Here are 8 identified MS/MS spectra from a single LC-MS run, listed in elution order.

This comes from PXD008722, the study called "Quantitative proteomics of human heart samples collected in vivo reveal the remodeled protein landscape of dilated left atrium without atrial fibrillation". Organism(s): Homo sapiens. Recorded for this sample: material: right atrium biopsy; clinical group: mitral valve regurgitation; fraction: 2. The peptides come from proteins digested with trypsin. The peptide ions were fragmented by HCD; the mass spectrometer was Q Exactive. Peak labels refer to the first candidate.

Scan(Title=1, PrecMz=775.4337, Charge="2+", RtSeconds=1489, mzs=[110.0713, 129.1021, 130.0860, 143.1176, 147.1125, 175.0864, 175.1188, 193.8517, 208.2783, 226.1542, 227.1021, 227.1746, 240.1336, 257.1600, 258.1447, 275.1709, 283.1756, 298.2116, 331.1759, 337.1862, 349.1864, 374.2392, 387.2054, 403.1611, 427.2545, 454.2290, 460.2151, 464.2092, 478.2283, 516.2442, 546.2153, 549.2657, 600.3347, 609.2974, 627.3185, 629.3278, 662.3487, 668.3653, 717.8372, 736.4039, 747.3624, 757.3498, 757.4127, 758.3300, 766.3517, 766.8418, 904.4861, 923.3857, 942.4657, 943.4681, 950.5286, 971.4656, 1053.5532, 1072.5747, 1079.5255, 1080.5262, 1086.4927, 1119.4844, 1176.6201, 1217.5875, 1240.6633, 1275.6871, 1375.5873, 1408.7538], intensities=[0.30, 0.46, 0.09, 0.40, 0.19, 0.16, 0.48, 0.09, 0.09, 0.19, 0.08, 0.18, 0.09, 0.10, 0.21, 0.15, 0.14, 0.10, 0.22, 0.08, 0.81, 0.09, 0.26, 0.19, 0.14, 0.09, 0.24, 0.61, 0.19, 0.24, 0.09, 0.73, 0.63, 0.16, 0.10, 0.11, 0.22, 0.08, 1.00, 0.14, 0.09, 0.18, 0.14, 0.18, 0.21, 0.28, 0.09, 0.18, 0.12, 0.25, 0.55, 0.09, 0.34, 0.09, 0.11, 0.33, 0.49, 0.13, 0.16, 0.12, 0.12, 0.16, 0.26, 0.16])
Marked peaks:
- y1 +K, 147.1125
- y2 +Q, 275.1709
- y3 +V, 374.2392
- y5 +PE, 600.3347
- y9, 1053.5532
- y12^2 +GPK, 668.3653
- b9, 950.5286
- b11 +PE, 1176.6201
- b12 +V, 1275.6871
- y1-H2O, 129.1021
- y1-NH3, 130.0860
- y2-H2O, 257.1600
- y2-NH3, 258.1447
Rank 1: ITGPKPLQDPEVQK, probability 0.90
Observed mass: 1548.853 Da

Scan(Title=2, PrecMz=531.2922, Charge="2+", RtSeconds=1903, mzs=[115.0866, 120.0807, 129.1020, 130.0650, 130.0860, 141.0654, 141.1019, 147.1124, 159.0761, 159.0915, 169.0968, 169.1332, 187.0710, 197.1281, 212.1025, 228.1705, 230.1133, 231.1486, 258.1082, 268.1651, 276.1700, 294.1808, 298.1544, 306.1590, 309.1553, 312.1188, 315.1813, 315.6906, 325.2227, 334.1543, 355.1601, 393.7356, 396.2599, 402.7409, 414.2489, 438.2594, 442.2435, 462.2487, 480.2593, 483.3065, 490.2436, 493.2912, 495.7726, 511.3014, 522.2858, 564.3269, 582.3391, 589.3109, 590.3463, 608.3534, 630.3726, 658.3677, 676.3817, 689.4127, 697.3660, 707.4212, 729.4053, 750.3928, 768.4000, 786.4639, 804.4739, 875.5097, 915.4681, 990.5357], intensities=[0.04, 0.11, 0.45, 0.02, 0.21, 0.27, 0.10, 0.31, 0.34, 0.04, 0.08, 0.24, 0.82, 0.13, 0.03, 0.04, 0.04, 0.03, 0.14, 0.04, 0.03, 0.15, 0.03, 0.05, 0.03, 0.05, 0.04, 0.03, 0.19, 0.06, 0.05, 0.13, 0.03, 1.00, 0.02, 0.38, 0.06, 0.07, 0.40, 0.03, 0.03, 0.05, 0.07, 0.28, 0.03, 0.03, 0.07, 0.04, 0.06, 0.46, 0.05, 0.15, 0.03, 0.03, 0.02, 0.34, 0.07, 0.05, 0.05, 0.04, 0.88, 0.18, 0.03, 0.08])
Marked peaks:
- y1 +K, 147.1124
- y2 +F, 294.1808
- y3 +W, 480.2593
- y4 +K, 608.3534
- y5 +V, 707.4212
- y6 +P, 804.4739
- y6^2, 402.7409
- y7 +A, 875.5097
- y7^2, 438.2594
- y8 +D, 990.5357
- y8^2, 495.7726
- b2 +AD, 187.0710
- b3 +A, 258.1082
- b4 +P, 355.1601
- b7 +VKW, 768.4000
- b8 +F, 915.4681
- y1-H2O, 129.1020
- y1-NH3, 130.0860
- y2-H2O, 276.1700
- y3-H2O, 462.2487
- y4-H2O, 590.3463
- b7-H2O, 750.3928
- a2, 159.0761
- a3, 230.1133
- parent-H2O^2, 522.2858
- int. AP-CO, 141.1019
- int. AP, 169.0968
- int. PV-CO, 169.1332
- int. PV, 197.1281
- int. VK, 228.1705
- int. APV, 268.1651
- int. WF-CO, 306.1590
- int. KW, 315.1813
- int. PVK, 325.2227
- int. WF, 334.1543
- int. APVK, 396.2599
- int. VKW, 414.2489
- int. PVKW, 511.3014
- int. PVKWF, 658.3677
- immonium F, 120.0807
- immonium W, 159.0915
Rank 1: ADAPVKWFK, probability 0.99
Observed mass: 1060.570 Da

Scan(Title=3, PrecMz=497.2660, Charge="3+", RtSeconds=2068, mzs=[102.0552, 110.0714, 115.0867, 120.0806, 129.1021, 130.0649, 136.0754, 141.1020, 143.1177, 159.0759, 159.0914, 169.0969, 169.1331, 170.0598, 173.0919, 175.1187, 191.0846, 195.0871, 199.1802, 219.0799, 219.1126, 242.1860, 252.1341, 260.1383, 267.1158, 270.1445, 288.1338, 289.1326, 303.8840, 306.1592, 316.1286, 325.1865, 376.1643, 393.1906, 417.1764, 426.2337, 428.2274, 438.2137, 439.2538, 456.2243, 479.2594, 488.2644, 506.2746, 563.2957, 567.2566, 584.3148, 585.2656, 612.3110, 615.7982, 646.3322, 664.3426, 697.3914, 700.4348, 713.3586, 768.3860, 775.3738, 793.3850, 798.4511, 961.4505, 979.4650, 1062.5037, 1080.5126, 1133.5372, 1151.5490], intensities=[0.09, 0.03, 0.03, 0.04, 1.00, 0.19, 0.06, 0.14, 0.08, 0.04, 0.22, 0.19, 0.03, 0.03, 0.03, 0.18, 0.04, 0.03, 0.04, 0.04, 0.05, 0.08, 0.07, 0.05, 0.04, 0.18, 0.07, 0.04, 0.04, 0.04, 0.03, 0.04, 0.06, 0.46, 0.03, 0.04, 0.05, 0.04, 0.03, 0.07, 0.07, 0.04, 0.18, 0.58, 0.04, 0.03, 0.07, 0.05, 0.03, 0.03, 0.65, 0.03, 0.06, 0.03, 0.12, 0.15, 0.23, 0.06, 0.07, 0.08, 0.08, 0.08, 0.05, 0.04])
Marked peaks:
- y1 +R, 175.1187
- y2 +M, 306.1592
- y3 +S, 393.1906
- y4 +I, 506.2746
- y5 +G, 563.2957
- y6 +T, 664.3426
- y7 +E, 793.3850
- y8 +W, 979.4650
- y9 +T, 1080.5126
- y10 +A, 1151.5490
- b2 +IK, 242.1860
- y2-NH3, 289.1326
- y3-NH3, 376.1643
- y4-H2O, 488.2644
- y6-H2O, 646.3322
- y7-H2O, 775.3738
- y8-H2O, 961.4505
- y9-H2O, 1062.5037
- y10-H2O, 1133.5372
- y11-H2O^2, 615.7982
- int. PA-CO, 141.1020
- int. TG, 159.0759
- int. PA, 169.0969
- int. AT, 173.0919
- int. SM-CO, 191.0846
- int. SM, 219.0799
- int. PAT-H2O, 252.1341
- int. TW-CO, 260.1383
- int. PAT, 270.1445
- int. TW, 288.1338
- int. WE, 316.1286
- int. TWE, 417.1764
- int. PATW, 456.2243
- int. PATWE, 585.2656
- immonium E, 102.0552
- immonium W, 159.0914
Rank 1: IKPATWETGISMR, probability 0.99
Observed mass: 1488.776 Da

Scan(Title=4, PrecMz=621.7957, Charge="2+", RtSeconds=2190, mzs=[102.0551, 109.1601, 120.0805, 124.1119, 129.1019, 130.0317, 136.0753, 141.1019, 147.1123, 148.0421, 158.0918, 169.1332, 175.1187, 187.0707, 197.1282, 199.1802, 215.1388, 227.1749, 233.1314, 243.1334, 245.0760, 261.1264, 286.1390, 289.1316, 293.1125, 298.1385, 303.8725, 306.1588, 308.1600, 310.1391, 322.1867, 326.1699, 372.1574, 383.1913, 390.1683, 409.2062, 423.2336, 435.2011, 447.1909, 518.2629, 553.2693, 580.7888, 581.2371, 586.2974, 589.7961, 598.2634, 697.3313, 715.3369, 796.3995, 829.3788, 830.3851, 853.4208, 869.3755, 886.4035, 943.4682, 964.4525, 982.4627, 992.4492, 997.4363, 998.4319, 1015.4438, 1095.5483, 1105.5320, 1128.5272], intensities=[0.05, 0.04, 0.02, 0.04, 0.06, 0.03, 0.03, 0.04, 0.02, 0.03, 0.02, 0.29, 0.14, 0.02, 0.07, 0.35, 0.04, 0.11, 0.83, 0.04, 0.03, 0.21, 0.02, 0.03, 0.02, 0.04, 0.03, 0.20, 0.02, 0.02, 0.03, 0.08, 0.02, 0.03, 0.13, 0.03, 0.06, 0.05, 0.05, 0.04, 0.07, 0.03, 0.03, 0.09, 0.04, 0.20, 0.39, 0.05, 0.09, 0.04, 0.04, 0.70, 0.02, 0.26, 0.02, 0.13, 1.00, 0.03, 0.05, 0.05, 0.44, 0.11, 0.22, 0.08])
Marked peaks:
- y1 +R, 175.1187
- y2 +M, 306.1588
- y3 +E, 435.2011
- y4 +Y, 598.2634
- y5 +V, 697.3313
- y6 +V, 796.3995
- y7 +G, 853.4208
- y8 +E, 982.4627
- y9 +I, 1095.5483
- b2 +M[Oxidation]I, 261.1264
- b3 +E, 390.1683
- b4 +G, 447.1909
- y1-NH3, 158.0918
- y2-NH3, 289.1316
- y4-NH3, 581.2371
- y8-H2O, 964.4525
- b2-CH4SO, 197.1282
- b3-CH4SO, 326.1699
- b3-H2O, 372.1574
- b4-CH4SO, 383.1913
- a2, 233.1314
- parent-CH4SO^2, 589.7961
- int. EG, 187.0707
- int. IE-CO, 215.1388
- int. IE, 243.1334
- int. EGV, 286.1390
- int. YE, 293.1125
- immonium E, 102.0551
- immonium Y, 136.0753
Rank 1: M[Oxidation]IEGVVYEMR, probability 0.99
Observed mass: 1241.577 Da

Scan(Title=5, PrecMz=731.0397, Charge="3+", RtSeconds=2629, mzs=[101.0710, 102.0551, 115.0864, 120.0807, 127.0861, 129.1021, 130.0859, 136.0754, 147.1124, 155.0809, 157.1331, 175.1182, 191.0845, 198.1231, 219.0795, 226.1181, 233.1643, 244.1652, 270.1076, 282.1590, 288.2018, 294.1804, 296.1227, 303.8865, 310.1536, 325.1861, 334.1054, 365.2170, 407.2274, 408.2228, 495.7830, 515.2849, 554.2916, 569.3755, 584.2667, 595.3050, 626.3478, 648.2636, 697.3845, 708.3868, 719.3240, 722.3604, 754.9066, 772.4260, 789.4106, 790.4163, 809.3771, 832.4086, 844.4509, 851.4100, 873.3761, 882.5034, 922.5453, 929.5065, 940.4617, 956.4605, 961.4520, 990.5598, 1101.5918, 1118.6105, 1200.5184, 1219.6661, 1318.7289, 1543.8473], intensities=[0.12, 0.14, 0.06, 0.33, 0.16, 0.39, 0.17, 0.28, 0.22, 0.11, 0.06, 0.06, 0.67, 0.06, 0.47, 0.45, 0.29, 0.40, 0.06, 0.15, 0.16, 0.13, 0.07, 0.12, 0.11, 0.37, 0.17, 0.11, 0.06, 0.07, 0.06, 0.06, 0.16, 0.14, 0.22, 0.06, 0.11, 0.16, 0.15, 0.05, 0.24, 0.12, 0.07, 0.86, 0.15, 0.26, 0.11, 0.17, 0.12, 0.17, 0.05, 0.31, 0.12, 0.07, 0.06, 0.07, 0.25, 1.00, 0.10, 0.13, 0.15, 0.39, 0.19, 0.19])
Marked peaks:
- y1 +K, 147.1124
- y2 +F, 294.1804
- y3 +A, 365.2170
- y5 +TE, 595.3050
- y6 +L, 708.3868
- y9 +PGK, 990.5598
- y9^2, 495.7830
- y10 +Q, 1118.6105
- y11 +T, 1219.6661
- y12 +V, 1318.7289
- y14 +PQ, 1543.8473
- y14^2, 772.4260
- y18^2, 929.5065
- b2 +M[Oxidation]A, 219.0795
- b3 +D, 334.1054
- b7, 648.2636
- b9 +PQ, 873.3761
- y1-H2O, 129.1021
- y1-NH3, 130.0859
- y10-NH3, 1101.5918
- b2-CH4SO, 155.0809
- b3-CH4SO, 270.1076
- b7-CH4SO, 584.2667
- b9-CH4SO, 809.3771
- b19-H2O^2, 940.4617
- a2, 191.0845
- int. PQ-CO, 198.1231
- int. PQ, 226.1181
- int. PQV, 325.1861
- int. PQVTQ, 554.2916
- int. PGKLTE, 626.3478
- immonium Q, 101.0710
- immonium E, 102.0551
- immonium F, 120.0807
Rank 1: M[Oxidation]ADSGGLPQVTQPGKLTEAFK, probability 0.99
Observed mass: 2190.097 Da

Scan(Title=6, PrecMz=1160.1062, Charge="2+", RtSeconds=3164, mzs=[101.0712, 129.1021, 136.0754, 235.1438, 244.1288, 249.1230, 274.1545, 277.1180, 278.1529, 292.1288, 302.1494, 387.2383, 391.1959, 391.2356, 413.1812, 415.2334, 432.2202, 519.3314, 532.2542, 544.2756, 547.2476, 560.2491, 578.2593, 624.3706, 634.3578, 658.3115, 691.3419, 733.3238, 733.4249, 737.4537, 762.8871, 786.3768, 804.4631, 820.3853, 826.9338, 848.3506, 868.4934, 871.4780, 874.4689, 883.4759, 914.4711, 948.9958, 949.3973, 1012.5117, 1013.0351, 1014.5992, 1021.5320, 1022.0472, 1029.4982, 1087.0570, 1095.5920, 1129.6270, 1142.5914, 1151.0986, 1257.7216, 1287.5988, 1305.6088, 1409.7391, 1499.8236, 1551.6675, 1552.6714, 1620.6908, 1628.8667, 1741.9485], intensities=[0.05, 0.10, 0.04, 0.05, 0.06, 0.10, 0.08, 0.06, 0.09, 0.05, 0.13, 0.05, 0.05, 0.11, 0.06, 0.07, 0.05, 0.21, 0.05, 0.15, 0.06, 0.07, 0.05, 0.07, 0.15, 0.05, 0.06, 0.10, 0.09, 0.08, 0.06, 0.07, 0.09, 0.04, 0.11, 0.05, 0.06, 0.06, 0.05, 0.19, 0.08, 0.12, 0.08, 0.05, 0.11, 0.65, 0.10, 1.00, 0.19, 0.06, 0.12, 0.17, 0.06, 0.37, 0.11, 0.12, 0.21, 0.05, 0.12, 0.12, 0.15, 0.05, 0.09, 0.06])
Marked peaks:
- y2 +MK, 278.1529
- y3 +I, 391.2356
- y4 +K, 519.3314
- y5 +D, 634.3578
- y6 +V, 733.4249
- y7 +A, 804.4631
- y9 +PL, 1014.5992
- y10 +D, 1129.6270
- y11 +K, 1257.7216
- y13 +NQ, 1499.8236
- y14 +E, 1628.8667
- y15 +L, 1741.9485
- y15^2, 871.4780
- y18^2 +PGF, 1022.0472
- y19^2 +F, 1095.5920
- b2 +EF, 277.1180
- b5 +PGF, 578.2593
- b6 +L, 691.3419
- b7 +E, 820.3853
- b11, 1305.6088
- b18^2, 1021.5320
- b19^2 +M, 1087.0570
- y1-H2O, 129.1021
- b4-H2O, 413.1812
- b5-H2O, 560.2491
- b11-H2O, 1287.5988
- a2, 249.1230
- parent-H2O^2, 1151.0986
- int. KD, 244.1288
- int. FPG, 302.1494
- int. PGFL, 415.2334
- int. PGFLE, 544.2756
- int. PLAVDK, 624.3706
- immonium Q, 101.0712
Rank 1: EFPGFLENQKDPLAVDKIMK, probability 0.99
Observed mass: 2318.198 Da

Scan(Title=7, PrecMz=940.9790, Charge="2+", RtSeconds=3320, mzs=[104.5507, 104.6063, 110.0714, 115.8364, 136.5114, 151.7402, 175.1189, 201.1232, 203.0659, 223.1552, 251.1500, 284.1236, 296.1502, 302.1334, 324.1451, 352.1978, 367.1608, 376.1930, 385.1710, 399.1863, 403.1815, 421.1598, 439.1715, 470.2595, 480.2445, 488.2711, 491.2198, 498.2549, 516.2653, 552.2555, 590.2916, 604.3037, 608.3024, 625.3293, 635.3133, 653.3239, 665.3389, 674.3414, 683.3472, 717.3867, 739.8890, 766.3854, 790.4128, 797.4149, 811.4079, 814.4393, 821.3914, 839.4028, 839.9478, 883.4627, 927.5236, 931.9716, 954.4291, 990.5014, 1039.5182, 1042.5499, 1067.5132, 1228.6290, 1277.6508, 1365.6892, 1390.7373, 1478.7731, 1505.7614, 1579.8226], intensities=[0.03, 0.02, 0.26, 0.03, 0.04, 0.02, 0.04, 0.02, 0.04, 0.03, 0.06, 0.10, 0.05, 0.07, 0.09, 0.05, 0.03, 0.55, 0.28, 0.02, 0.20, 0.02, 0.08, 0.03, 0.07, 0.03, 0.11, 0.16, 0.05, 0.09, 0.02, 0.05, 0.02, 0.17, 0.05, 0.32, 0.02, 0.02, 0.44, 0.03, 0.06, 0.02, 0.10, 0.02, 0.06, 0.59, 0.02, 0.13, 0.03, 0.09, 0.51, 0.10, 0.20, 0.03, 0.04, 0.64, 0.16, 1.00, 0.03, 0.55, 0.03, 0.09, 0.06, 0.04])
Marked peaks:
- y1 +R, 175.1189
- y4 +GGS, 376.1930
- y5 +D, 491.2198
- y6 +I, 604.3037
- y7 +L, 717.3867
- y8 +P, 814.4393
- y9 +L, 927.5236
- y10 +D, 1042.5499
- y11 +W, 1228.6290
- y12 +H, 1365.6892
- y12^2, 683.3472
- y13 +L, 1478.7731
- y13^2, 739.8890
- y14 +T, 1579.8226
- y14^2, 790.4128
- y15^2 +V, 839.9478
- y16^2 +S, 883.4627
- b2 +DS, 203.0659
- b3 +V, 302.1334
- b4 +T, 403.1815
- b5 +L, 516.2653
- b6 +H, 653.3239
- b7 +W, 839.4028
- b8 +D, 954.4291
- b9 +L, 1067.5132
- b11 +PL, 1277.6508
- b12 +I, 1390.7373
- b13 +D, 1505.7614
- y8-NH3, 797.4149
- y12-H2O^2, 674.3414
- b3-H2O, 284.1236
- b4-H2O, 385.1710
- b5-H2O, 498.2549
- b6-H2O, 635.3133
- b7-H2O, 821.3914
- a5, 488.2711
- a6, 625.3293
- a7, 811.4079
- a9, 1039.5182
- parent-H2O^2, 931.9716
- int. VT, 201.1232
- int. LH-CO, 223.1552
- int. LH, 251.1500
- int. HW-CO, 296.1502
- int. HW, 324.1451
- int. TLH, 352.1978
- int. HWD, 439.1715
- int. LHWD, 552.2555
- immonium H, 110.0714
Rank 1: DSVTLHWDLPLIDGGSR, probability 0.99
Observed mass: 1879.943 Da

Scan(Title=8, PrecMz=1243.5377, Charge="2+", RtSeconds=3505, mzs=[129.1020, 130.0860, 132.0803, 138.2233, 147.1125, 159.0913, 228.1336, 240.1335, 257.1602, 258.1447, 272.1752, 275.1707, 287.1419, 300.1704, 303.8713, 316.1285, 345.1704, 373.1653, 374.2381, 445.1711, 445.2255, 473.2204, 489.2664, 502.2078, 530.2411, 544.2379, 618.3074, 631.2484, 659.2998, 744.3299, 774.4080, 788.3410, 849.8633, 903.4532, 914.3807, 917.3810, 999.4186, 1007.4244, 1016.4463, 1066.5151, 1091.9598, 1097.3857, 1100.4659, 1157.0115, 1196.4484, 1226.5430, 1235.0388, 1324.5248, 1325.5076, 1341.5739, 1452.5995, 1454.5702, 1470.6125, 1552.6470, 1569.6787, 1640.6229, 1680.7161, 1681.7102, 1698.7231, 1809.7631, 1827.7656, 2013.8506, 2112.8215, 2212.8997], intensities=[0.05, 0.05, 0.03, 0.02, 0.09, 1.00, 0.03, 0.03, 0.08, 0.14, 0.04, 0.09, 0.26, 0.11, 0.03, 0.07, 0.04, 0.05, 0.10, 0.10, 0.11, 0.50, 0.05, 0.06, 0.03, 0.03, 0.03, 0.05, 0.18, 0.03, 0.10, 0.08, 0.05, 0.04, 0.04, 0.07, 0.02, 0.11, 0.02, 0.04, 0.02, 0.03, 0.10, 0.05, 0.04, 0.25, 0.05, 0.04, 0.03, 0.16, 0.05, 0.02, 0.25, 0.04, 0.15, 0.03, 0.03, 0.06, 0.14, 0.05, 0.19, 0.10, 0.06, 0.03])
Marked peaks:
- y1 +K, 147.1125
- y2 +Q, 275.1707
- y3 +V, 374.2381
- y4 +D, 489.2664
- y5 +E, 618.3074
- y6 +R, 774.4080
- y7 +E, 903.4532
- y8 +Y, 1066.5151
- y9 +C[Carbamidomethyl], 1226.5430
- y10 +D, 1341.5739
- y11 +E, 1470.6125
- y12 +V, 1569.6787
- y13 +E, 1698.7231
- y13^2, 849.8633
- y14 +E, 1827.7656
- y14^2, 914.3807
- y15 +W, 2013.8506
- y15^2, 1007.4244
- y16^2 +W, 1100.4659
- y17^2 +L, 1157.0115
- b2 +[Acetyl]-ML, 287.1419
- b3 +W, 473.2204
- b4 +W, 659.2998
- b5 +E, 788.3410
- b6 +E, 917.3810
- b7 +V, 1016.4463
- b15, 2112.8215
- y1-H2O, 129.1020
- y1-NH3, 130.0860
- y2-H2O, 257.1602
- y2-NH3, 258.1447
- y11-H2O, 1452.5995
- y12-NH3, 1552.6470
- y13-H2O, 1680.7161
- y13-NH3, 1681.7102
- y14-H2O, 1809.7631
- y16-NH3^2, 1091.9598
- a3, 445.2255
- int. VQ, 228.1336
- int. LW-CO, 272.1752
- int. LW, 300.1704
- int. WE, 316.1285
- int. WW-CO, 345.1704
- int. WW, 373.1653
- int. WEE, 445.1711
- int. WWE, 502.2078
- int. WEEV, 544.2379
- int. WWEE, 631.2484
- immonium W, 159.0913
Rank 1: [Acetyl]-MLWWEEVEDC[Carbamidomethyl]YEREDVQK, probability 0.99
Observed mass: 2485.061 Da